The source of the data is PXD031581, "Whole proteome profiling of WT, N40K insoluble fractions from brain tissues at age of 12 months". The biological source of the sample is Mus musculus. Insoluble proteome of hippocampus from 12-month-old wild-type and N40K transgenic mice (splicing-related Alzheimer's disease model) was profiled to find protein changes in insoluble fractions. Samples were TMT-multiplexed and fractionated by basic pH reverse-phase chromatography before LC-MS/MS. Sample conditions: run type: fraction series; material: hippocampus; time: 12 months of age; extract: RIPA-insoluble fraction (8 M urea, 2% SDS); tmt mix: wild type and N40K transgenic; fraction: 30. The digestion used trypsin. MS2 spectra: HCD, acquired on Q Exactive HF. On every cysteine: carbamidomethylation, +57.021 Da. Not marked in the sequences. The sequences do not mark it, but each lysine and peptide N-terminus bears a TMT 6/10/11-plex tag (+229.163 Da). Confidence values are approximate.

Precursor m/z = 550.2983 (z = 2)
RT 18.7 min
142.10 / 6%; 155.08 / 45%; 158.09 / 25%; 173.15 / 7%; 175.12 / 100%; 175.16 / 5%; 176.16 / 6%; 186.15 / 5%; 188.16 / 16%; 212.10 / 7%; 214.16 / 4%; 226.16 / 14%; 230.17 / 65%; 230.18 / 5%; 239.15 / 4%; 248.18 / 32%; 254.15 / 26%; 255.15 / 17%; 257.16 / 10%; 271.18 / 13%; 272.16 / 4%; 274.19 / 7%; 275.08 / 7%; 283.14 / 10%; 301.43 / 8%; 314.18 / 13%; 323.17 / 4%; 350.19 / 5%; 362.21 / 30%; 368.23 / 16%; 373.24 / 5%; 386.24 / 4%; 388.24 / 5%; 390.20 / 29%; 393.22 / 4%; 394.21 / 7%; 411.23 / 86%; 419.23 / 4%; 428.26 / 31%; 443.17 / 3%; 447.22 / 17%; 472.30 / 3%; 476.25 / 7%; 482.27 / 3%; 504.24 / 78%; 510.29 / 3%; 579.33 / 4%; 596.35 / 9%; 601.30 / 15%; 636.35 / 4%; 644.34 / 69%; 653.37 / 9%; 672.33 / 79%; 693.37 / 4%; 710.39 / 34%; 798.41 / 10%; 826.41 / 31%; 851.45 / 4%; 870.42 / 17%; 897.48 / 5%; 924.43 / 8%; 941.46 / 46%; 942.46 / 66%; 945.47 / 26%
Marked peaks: y(1) 175.12, y(4)-NH3 411.23, b(5) 672.33, b(3) 504.24, a(5) 644.34, cleaved tag 230.17, GP internal 155.08, y(8) 710.39, b(7) 826.41, y(4) 428.26, a(1) 362.21, b(1) 390.20, PGV internal 254.15, y(1)-NH3 158.09, b(2) 447.22, b(4) 601.30, y(3)-NH3 314.18, y(2)-NH3 257.16, a(7) 798.41, GGPA internal 283.14, y(6) 596.35, y(7) 653.37, a(3) 476.25, y(2) 274.19, GGP internal 212.10, y(7)-NH3 636.35, y(8)-NH3 693.37, a(2) 419.23, GPAP internal 323.17, y(6)-NH3 579.33, y(5)-NH3 482.27
Candidates, best first:
1) CGGPAPGVR (very high)
Mods: only the fixed ones
Monoisotopic mass: 1098.5807 Da
Error: +1.2 ppm
Intensity explained: 69%
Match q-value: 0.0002
Source protein: Neurocan core protein (Ncan, P55066)
Protein positions: 324-332
Organism: Mus musculus
Order not shown by the fragments: P6-G7